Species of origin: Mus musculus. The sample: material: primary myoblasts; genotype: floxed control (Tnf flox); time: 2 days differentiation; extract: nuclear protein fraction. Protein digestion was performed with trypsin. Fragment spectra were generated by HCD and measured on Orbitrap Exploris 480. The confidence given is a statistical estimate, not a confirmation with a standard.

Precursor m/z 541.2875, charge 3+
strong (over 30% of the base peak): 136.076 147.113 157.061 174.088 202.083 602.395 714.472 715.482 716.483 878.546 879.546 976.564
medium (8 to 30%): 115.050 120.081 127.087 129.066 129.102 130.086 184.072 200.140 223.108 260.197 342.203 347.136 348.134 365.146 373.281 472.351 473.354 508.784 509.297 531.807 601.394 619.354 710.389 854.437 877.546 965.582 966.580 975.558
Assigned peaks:
  710.389 y12(2+)
  120.081 imm F
Rank 1: AMEGIFMKPSELLR
Assignment confidence: low
Other candidates: VEYIARAGWTRDGK - very low
Another sequence also explains some of the peaks.
Likely interfering peptide: NSYLEVLLK (2+, m/z 539.81): y1 147.113, b2 202.083, y2 260.197, b3 365.146, y3 373.281, y4 472.351, y5 601.394, y6 714.472, y7 877.546